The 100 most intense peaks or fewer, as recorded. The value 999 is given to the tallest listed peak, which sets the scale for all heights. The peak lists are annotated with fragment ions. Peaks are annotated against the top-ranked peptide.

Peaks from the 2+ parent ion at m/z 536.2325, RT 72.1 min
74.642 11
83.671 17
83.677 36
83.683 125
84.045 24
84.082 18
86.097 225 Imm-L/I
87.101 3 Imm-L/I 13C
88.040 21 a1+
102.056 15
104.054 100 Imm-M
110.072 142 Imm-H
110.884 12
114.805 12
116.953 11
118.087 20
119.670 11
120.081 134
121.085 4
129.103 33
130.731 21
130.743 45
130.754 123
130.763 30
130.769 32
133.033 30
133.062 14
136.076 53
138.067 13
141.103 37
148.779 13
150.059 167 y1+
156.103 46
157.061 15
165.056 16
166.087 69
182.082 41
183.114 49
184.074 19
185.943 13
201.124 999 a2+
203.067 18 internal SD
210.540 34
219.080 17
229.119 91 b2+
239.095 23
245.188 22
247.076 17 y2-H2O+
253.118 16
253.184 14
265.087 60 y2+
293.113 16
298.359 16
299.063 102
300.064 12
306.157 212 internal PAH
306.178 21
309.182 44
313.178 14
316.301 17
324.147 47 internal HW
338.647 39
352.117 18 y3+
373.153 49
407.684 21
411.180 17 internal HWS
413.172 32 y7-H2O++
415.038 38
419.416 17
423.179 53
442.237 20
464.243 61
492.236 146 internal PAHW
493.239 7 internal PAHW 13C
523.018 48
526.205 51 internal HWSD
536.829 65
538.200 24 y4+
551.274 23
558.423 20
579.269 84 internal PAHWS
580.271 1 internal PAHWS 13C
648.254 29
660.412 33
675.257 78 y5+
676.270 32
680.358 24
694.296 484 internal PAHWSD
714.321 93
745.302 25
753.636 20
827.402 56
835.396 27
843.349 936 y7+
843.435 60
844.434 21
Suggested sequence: DIPAHWSDM
Match probability: 0.99
Modified residues: none
Elemental formula: C47H66N12O15S
Theoretical neutral mass: 1070.4491 Da
Backbone bonds with an ion: 6 of 8
Protein: Protein mono-ADP-ribosyltransferase PARP14 (PARP14, Q460N5)
Protein positions: 1604-1612
Taxon: Homo sapiens
Precursor neutral mass: 1070.450 Da

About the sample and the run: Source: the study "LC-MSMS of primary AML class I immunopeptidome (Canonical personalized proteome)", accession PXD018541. The sample originates from Homo sapiens. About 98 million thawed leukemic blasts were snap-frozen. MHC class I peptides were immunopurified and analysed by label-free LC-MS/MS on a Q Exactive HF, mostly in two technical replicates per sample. Data were acquired on peptides that had not been treated with a protease. Spectrometer: Q Exactive HF.